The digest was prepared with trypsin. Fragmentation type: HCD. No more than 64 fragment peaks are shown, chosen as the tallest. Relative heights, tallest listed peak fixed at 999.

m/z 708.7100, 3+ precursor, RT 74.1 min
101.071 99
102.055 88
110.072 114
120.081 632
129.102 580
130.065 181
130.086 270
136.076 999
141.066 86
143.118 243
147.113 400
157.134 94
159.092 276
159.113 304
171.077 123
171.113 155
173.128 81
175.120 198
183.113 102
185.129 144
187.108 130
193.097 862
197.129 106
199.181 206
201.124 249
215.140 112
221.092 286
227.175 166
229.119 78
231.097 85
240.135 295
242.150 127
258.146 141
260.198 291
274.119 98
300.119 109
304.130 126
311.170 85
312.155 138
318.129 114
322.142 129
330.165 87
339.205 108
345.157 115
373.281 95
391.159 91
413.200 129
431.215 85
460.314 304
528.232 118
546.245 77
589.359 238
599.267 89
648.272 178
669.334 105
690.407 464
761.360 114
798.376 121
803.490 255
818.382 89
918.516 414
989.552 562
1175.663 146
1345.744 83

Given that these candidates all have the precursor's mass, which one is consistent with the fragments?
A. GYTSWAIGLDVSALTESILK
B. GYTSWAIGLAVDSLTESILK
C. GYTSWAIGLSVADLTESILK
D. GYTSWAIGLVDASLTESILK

Option C, GYTSWAIGLSVADLTESILK.

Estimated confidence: 99%
Fragment matches: 136.076 is immonium Y, 193.097 is a2, 129.102 is y1-H2O, 989.552 is y9, 690.407 is y6, 918.516 is y8, 147.113 is y1, 460.314 is y4, 159.113 is internal SV-CO, 240.135 is internal GLS-H2O, 260.198 is y2, 221.092 is b2, 159.092 is immonium W, 130.086 is y1-NH3, 803.490 is y7, 201.124 is internal LS, 143.118 is internal IG-CO, 589.359 is y5, 199.181 is internal IL-CO, 648.272 is b6-H2O, 227.175 is internal IL, 171.113 is internal IG, 1175.663 is y11, 185.129 is internal AI, 258.146 is internal GLS, 312.155 is internal DLT-H2O, 187.108 is internal SV, 322.142 is b3, 242.150 is internal AIG, 304.130 is b3-H2O, 345.157 is internal SWA, 318.129 is internal TES, 761.360 is b7-H2O, 215.140 is internal LT, 300.119 is internal TES-H2O, 197.129 is internal LT-H2O, 183.113 is internal LS-H2O, 274.119 is internal SW, 373.281 is y3, 157.134 is internal AI-CO, 391.159 is b4-H2O, 818.382 is b8-H2O, 102.055 is immonium E, 330.165 is internal DLT, 431.215 is internal LTES, 231.097 is internal TE, 1345.744 is y13, 173.128 is internal LS-CO, 229.119 is internal DL